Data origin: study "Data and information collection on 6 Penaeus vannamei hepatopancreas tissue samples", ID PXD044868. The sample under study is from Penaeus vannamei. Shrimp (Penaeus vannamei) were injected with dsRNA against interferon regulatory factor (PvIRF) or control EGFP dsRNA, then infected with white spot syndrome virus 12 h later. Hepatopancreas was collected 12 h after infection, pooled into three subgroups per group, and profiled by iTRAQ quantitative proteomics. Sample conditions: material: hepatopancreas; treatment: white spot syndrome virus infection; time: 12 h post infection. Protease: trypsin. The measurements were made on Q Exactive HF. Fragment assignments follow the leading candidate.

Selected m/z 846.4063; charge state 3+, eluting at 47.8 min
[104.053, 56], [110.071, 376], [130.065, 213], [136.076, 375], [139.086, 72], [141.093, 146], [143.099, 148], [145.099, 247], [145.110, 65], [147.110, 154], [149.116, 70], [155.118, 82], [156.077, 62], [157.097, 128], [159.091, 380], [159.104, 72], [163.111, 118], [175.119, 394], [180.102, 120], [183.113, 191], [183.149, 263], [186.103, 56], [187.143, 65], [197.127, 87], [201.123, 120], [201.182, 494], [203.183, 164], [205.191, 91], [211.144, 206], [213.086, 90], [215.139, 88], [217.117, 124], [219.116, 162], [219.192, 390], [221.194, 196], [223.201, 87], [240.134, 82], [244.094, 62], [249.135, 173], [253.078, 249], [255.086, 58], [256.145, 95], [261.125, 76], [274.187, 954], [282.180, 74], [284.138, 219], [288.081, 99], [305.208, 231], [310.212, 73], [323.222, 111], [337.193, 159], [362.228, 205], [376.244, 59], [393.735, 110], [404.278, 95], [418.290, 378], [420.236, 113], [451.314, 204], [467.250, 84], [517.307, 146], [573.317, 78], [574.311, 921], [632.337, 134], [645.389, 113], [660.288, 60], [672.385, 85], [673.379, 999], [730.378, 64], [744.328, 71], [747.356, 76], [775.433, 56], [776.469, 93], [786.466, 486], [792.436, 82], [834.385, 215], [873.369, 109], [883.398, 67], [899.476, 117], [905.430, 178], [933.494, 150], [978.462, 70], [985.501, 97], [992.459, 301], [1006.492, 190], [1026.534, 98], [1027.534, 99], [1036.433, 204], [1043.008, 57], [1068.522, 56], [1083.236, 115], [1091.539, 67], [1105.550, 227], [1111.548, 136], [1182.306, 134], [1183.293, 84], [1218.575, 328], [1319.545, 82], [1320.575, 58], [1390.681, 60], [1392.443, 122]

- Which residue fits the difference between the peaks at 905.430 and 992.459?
  Observed difference: 87.029. Matching residue: serine (S). Residue mass: 87.032.

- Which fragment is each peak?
  175.119 (y1), 517.307 (y4), 632.337 (y5), 747.356 (y6), 834.385 (y7), 905.430 (y8), 992.459 (y9), 1105.550 (y10), 1218.575 (y20++), 744.328 (b6), 873.369 (b7), 1036.433 (b8), 1319.545 (b10), 660.288 (b10++), 110.071 (immonium H), 136.076 (immonium Y), 159.091 (immonium W)

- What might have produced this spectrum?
  1. TTEFHQEYPWILSASDDQTIR	99%

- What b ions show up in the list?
  b6, b7, b8 and b10.

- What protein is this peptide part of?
  Coatomer subunit alpha (C7M84_017565, A0A3R7NR42), residues 340 to 360.

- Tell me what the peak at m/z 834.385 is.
  At m/z 834.385: y7, corresponding to the last 7 residues (SDDQTIR), charge 1+.